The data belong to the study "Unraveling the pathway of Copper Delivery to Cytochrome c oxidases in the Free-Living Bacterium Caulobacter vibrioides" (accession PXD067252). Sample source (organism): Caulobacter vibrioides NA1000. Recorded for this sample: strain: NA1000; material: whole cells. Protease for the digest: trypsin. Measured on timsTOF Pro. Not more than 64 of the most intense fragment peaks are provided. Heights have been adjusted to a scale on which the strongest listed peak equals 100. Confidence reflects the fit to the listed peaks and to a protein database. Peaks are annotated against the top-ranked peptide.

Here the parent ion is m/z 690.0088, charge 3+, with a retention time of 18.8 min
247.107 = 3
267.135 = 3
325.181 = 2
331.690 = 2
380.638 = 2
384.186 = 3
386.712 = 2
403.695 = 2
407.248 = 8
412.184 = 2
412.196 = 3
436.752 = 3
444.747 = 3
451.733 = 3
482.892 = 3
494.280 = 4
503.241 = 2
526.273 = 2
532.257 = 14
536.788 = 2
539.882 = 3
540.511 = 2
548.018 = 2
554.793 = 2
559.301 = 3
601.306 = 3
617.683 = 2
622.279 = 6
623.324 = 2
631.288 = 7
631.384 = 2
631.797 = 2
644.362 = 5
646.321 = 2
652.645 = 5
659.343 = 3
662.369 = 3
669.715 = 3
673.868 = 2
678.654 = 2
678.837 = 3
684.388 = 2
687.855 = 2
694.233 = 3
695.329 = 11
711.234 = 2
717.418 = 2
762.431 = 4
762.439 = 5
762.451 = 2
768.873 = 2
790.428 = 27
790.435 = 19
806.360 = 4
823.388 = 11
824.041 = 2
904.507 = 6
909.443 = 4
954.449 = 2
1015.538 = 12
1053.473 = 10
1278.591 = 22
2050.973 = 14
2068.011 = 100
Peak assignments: 2068.011: precursor, 1278.591: y10, 790.435: b7, 532.257: y4, 1015.538: b9, 695.329: y5, 823.388: y6, 1053.473: y8, 407.248: b3, 631.288: y10-NH3^2, 644.362: b6-H2O, 762.439: a7, 806.360: y6-NH3, 909.443: y15^2, 662.369: b6, 412.196: y6^2, 384.186: internal-PASQ, 678.837: b12-NH3^2, 386.712: b7-H2O^2, 331.690: b6^2, 623.324: b11^2, 768.873: b13^2
Candidate: IHRPASQPQTEQYGHYR 0.99
Modifications: none; Formula: C90H134N30O27; Share of listed intensity explained: 63%; Bonds covered: 8 of 16; Protein: Two-component response regulator (CCNA_03434, A0A0H3CD95); Position in protein: 154-170; Species: Caulobacter vibrioides